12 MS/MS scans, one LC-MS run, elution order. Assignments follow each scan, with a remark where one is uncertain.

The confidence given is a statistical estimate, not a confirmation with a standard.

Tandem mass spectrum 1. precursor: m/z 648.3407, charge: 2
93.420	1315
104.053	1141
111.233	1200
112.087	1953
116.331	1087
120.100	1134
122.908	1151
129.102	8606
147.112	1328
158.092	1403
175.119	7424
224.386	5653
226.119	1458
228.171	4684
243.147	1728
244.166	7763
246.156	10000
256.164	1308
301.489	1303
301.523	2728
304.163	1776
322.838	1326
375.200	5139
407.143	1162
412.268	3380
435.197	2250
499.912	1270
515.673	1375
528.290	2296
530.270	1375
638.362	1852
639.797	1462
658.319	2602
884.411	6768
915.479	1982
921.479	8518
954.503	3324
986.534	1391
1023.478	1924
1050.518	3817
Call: (cam)-VVRPEPADEAR (medium, 70%)
Peak assignments: 246.16 = y2, 129.10 = a1, 921.48 = b8, 175.12 = y1, 884.41 = y8, 375.20 = y3, 228.17 = a2, 1050.52 = b9, 412.27 = b3, 658.32 = y6, 112.09 = imm R-NH3, 1023.48 = y9-NH3, 638.36 = b5, 158.09 = y1-NH3, 256.16 = b2

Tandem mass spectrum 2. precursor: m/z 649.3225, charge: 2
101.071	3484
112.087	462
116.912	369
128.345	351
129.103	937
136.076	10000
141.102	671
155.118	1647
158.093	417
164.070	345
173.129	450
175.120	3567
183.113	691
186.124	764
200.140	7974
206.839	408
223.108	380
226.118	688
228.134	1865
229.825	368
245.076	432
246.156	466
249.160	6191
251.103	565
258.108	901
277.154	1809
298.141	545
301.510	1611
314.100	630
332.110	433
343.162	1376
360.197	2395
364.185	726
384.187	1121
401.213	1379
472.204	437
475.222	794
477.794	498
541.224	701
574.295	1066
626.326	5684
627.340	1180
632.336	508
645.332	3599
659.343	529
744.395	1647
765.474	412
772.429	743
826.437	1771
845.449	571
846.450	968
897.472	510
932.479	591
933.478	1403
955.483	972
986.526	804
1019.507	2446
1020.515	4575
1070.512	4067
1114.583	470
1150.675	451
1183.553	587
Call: (cam)-AVDESIPQPER (medium, 70%)
Peak assignments: 200.14 = a2, 626.33 = y5, 1070.51 = y9, 175.12 = y1, 101.07 = a1, 228.13 = b2, 826.44 = y7, 401.21 = y3, 343.16 = b3, 384.19 = y3-NH3, 955.48 = y8, 541.22 = b5-H2O, 314.10 = int(DES-H2O), 112.09 = imm R-NH3, 472.20 = b4, 332.11 = int(DES), 158.09 = y1-NH3

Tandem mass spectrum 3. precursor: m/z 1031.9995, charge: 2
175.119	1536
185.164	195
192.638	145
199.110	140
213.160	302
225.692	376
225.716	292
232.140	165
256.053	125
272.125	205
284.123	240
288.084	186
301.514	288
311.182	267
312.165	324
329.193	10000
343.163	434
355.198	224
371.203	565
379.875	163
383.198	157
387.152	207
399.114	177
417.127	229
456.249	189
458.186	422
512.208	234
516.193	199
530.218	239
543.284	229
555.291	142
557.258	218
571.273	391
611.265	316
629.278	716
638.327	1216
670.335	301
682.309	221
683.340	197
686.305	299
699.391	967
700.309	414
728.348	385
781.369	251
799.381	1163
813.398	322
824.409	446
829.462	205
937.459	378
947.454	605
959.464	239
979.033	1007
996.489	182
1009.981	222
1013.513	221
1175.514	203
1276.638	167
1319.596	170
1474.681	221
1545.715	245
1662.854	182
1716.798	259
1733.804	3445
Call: STPEGVTDYVQADVRDPGR isolated at M+1 (high, 99%)
Bond coverage: 9 of 18
Peak assignments: 329.19 = y3, 1733.80 = b16, 175.12 = y1, 638.33 = y11 2+, 699.39 = y6, 371.20 = int(DVR), 824.41 = y15 2+, 571.27 = b6, 937.46 = y17 2+, 312.17 = y3-NH3, 311.18 = y3-H2O, 284.12 = int(PEG), 1013.51 = y9, 1474.68 = y13-NH3, 996.49 = y9-NH3, 232.14 = y2, 199.11 = int(TP)

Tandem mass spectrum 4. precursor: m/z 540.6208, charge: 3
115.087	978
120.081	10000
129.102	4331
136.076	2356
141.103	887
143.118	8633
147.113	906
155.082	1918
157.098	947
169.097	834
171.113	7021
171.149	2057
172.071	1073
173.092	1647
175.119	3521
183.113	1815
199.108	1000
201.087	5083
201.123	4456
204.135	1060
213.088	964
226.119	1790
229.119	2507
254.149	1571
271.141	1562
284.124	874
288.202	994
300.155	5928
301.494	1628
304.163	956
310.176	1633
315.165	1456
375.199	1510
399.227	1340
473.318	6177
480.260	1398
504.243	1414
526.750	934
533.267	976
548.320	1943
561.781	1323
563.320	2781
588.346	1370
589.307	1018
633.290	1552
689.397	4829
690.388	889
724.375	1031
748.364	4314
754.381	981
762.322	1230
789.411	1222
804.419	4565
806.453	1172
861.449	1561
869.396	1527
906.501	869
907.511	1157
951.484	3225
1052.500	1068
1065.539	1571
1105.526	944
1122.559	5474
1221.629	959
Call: VAEVVGNFDTDLRK(cam) (low, 45%) or VAEVVGNFDTD(cam)LRK (very low, 10%)
Peak assignments (top candidate): 120.08 = imm F, 143.12 = a2, 171.11 = b2, 473.32 = y3, 300.16 = b3, 1122.56 = y9, 201.09 = int(AE), 689.40 = y5, 804.42 = y6, 201.12 = int(EV-CO), 129.10 = int(VG-CO), 951.48 = y7, 229.12 = int(EV), 173.09 = int(AE-CO), 1065.54 = y8, 271.14 = int(VGN), 588.35 = y4, 399.23 = b4, 561.78 = y9 2+, 172.07 = int(GN), 204.14 = y1, 533.27 = y8 2+, 1221.63 = y10, 157.10 = int(VG), 1105.53 = y9-NH3

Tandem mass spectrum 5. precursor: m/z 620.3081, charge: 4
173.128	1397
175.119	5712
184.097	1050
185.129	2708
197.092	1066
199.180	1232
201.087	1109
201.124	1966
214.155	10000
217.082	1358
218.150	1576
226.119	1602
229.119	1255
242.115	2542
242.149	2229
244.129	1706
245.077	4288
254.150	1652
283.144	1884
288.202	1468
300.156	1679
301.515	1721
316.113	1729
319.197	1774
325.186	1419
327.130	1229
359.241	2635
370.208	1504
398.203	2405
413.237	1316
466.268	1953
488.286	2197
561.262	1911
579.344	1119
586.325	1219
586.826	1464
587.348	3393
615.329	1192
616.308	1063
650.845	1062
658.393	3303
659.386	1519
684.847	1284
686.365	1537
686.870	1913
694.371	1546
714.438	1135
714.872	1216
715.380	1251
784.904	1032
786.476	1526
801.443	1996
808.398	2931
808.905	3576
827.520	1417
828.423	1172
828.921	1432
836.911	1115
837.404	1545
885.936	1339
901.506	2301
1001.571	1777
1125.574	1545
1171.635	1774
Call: (cam)-SPGVYFDSSIDKTSDKDIFTAK (medium, 70%)
Peak assignments: 242.12 = b2, 398.20 = b4, 201.12 = y2-NH3, 466.27 = y4, 561.26 = b5, 319.20 = y3, 218.15 = y2, 694.37 = y6, 1125.57 = y10, 370.21 = a4, 828.92 = y15 2+ isotope, 885.94 = y16 2+, 684.85 = y12 2+, 828.42 = y15 2+, 579.34 = y5, 784.90 = y14 2+

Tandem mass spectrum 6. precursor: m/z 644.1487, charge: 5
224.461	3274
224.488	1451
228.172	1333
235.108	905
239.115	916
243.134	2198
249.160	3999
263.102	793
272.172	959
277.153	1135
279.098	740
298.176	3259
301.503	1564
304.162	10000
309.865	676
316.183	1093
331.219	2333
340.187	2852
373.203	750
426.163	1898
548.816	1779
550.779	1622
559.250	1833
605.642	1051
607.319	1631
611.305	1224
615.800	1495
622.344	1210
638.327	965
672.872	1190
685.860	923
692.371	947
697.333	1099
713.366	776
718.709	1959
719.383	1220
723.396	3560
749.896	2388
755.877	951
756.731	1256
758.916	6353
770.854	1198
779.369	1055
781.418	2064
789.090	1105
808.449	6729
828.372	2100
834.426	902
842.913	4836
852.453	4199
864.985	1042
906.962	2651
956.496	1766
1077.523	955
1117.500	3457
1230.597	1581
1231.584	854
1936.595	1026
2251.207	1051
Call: GTLTHTVAAPIEIVKGEEGVLNVTRPNDER isolated at M+1 (fairly high, 90%)
Bond coverage: 11 of 29
Peak assignments: 304.16 = y2, 842.91 = y15 2+, 852.45 = b9, 298.18 = int(TLT-H2O), 340.19 = int(PIE), 906.96 = y16 2+, 781.42 = b8, 718.71 = y19 3+, 956.50 = y17 2+, 607.32 = y10 2+, 550.78 = y9 2+, 611.31 = b6, 316.18 = int(TLT), 692.37 = b7-H2O, 373.20 = b4

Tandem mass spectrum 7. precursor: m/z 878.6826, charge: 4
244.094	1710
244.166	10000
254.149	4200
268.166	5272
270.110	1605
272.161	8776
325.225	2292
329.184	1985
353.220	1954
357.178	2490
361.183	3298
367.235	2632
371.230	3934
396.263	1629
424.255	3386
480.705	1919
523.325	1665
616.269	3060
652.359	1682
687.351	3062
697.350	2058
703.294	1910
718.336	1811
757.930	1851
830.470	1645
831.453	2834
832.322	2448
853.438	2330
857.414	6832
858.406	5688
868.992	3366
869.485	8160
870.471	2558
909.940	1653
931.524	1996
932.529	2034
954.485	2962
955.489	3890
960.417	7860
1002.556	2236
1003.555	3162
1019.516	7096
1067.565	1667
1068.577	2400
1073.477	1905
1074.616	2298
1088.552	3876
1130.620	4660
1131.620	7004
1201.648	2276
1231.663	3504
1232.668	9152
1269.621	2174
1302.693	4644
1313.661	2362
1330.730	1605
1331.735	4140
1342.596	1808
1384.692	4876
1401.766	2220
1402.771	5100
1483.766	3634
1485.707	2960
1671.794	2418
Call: RDGDTASEQLEASLPAVVSVTDQSGEARYPSFK isolated at M+1 (fairly high, 90%)
Bond coverage: 9 of 32
Peak assignments: 960.42 = b9, 1019.52 = y19 2+, 1483.77 = y28 2+, 616.27 = b6, 1485.71 = y13, 1671.79 = y15, 1269.62 = y11, 480.71 = b9 2+, 703.29 = b7, 1073.48 = b10, 1342.60 = b13-H2O, 1067.57 = y20-NH3 2+

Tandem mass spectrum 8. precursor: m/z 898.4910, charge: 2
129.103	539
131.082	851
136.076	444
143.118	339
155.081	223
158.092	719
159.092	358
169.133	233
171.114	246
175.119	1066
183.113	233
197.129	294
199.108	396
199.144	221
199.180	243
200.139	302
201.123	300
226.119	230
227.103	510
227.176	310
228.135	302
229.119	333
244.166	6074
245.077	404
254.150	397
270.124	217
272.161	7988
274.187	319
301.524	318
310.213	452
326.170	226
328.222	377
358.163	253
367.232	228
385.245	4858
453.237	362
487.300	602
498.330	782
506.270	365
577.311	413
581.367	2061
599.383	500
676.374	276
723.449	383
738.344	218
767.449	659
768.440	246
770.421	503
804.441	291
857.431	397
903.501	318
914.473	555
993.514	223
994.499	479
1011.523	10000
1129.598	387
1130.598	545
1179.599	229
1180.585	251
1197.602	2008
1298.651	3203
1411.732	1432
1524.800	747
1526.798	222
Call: (cam)-TLLITWPGSGPENVVR (medium, 65%)
Peak assignments: 1011.52 = y10, 272.16 = b2, 244.17 = a2, 385.25 = b3, 1298.65 = y12, 581.37 = b5-H2O, 1197.60 = y11, 1411.73 = y13, 175.12 = y1, 131.08 = a1, 498.33 = b4, 158.09 = y1-NH3, 767.45 = b6-H2O, 487.30 = y4, 914.47 = y9, 227.10 = int(PE), 770.42 = y7, 599.38 = b5, 994.50 = y10-NH3, 310.21 = int(LIT-H2O), 254.15 = b2-H2O, 199.11 = int(PE-CO), 328.22 = int(LIT), 506.27 = y10 2+, 159.09 = imm W, 274.19 = y2, 227.18 = int(LL), 1180.59 = y11-NH3, 199.18 = int(LL-CO), 1179.60 = y11-H2O, 367.23 = b3-H2O, 155.08 = int(PG), 993.51 = y10-H2O, 199.14 = int(VV)

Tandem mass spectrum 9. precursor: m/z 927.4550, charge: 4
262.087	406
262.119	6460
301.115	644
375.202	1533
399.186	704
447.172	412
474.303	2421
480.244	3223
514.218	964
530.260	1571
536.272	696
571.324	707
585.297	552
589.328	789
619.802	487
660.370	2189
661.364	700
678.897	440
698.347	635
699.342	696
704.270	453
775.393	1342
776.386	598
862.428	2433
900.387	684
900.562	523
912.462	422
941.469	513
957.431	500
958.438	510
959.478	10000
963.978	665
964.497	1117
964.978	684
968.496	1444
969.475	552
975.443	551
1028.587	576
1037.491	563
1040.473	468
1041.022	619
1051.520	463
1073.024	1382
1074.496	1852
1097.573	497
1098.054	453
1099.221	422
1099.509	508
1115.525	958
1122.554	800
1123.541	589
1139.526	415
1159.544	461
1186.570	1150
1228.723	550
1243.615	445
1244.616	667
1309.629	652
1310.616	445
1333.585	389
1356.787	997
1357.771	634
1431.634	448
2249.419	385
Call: FNLPVSDDSLADSSLAM(ox)GGRPAPFGLDPSDADTVVR isolated at M+1 (fairly high, 90%)
Bond coverage: 15 of 35
Peak assignments: 959.48 = y9, 262.12 = b2, 480.24 = y9 2+, 862.43 = y8, 474.30 = y4, 660.37 = y6, 1074.50 = y10, 530.26 = int(PFGLD), 375.20 = b3, 1073.02 = y21 2+, 775.39 = y7, 589.33 = y5, 571.32 = b5, 399.19 = int(PVSD), 1244.62 = y12, 963.98 = y19 2+, 1309.63 = y26 2+, 1041.02 = y21-CH4SO 2+, 585.30 = y11-H2O 2+, 975.44 = b9, 941.47 = y9-H2O, 958.44 = b9-H2O isotope, 957.43 = b9-H2O, 1431.63 = b14-NH3, 262.09 = int(M(ox)GG)

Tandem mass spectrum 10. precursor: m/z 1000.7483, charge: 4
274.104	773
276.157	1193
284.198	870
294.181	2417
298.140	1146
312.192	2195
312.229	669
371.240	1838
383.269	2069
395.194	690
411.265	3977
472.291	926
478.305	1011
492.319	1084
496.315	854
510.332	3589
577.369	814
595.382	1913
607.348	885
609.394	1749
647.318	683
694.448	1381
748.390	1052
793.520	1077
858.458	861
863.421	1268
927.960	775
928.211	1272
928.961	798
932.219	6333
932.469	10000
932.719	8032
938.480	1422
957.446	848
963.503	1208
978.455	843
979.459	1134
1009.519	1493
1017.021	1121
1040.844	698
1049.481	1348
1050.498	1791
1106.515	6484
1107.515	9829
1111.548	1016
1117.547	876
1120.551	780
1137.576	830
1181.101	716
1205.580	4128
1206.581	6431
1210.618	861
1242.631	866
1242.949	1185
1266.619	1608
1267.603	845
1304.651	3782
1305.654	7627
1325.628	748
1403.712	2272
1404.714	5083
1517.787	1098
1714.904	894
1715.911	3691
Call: SGEPPAELVEAGVLPVRC(cam)DITDAEQVEQAYKEIEEK isolated at M+1 (fairly high, 90%)
Bond coverage: 9 of 35
Peak assignments: 932.47 = y33 4+ isotope, 932.72 = y33 4+ 2nd isotope, 932.22 = y33 4+, 1304.65 = y35 3+, 1266.62 = y10, 1009.52 = y8, 938.48 = y7, 276.16 = y2, 1242.63 = y33 3+, 1137.58 = y9, 1120.55 = y9-NH3, 274.10 = b3, 1325.63 = y22 2+, 647.32 = y5

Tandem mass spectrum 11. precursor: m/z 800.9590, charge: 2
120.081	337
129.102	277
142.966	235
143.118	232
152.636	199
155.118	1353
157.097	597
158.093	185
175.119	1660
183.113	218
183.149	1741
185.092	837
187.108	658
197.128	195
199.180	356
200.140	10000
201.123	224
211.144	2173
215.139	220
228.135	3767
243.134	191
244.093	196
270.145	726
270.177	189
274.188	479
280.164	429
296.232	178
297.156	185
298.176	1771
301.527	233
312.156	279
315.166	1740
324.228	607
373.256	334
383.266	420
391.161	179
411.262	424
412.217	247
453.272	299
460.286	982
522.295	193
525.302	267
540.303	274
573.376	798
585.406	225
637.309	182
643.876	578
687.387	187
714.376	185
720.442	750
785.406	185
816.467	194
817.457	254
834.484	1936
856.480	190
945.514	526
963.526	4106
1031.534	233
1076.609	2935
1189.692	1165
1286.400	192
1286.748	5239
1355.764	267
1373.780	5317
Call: (cam)-AVSPLIENFLSVVR (low, 60%)
Peak assignments: 200.14 = a2, 1373.78 = y12, 1286.75 = y11, 963.53 = y8, 228.14 = b2, 1076.61 = y9, 211.14 = int(PL), 834.48 = y7, 298.18 = int(SPL), 183.15 = int(PL-CO), 315.17 = b3, 175.12 = y1, 1189.69 = y10, 460.29 = y4, 185.09 = int(SP), 573.38 = y5, 720.44 = y6, 187.11 = int(VS), 324.23 = int(PLI), 157.10 = int(SP-CO), 643.88 = y11 2+, 945.51 = y8-H2O, 274.19 = y2, 280.16 = int(SPL-H2O), 411.26 = int(SPLI), 120.08 = imm F, 373.26 = y3, 453.27 = int(PLIE), 1355.76 = y12-H2O, 525.30 = b5, 817.46 = y7-NH3, 412.22 = b4, 201.12 = int(LS), 215.14 = int(IE-CO), 183.11 = int(LS-H2O), 244.09 = int(EN), 816.47 = y7-H2O, 243.13 = int(IE), 687.39 = y12 2+, 158.09 = y1-NH3, 297.16 = b3-H2O, 391.16 = int(ENF)

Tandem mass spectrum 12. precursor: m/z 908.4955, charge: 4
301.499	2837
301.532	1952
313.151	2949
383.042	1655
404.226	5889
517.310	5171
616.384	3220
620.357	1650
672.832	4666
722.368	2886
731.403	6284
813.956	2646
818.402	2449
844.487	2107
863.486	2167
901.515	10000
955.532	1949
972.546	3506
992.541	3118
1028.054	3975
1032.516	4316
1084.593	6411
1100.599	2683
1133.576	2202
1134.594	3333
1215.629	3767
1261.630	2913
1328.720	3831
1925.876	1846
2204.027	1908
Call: KAMLGDMATLTGATVIAEEVGLKLDQAGLDVLGTAR isolated at M+2 (high, 99%)
Bond coverage: 19 of 35
Peak assignments: 901.52 = y9, 1084.59 = y21 2+, 731.40 = y7, 404.23 = y4, 517.31 = y5, 672.83 = b14-H2O 2+, 1032.52 = b10, 1028.05 = y20 2+, 1328.72 = y13, 1215.63 = y12, 972.55 = y10, 616.38 = y6, 992.54 = y19 2+, 1261.63 = b13, 722.37 = b15-H2O 2+, 1100.60 = y11, 813.96 = y16 2+, 818.40 = b8, 1133.58 = b11, 863.49 = y17 2+, 844.49 = y8, 955.53 = y10-NH3

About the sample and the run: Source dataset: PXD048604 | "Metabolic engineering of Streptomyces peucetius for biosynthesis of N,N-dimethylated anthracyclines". The sample analysed here came from Streptomyces peucetius subsp. caesius. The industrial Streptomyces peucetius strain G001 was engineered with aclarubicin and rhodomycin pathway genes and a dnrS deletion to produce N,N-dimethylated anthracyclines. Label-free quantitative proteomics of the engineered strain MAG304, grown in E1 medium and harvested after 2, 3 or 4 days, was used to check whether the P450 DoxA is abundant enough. Enzymatic digestion was performed using trypsin. Data were collected with HCD fragmentation on Q Exactive HF.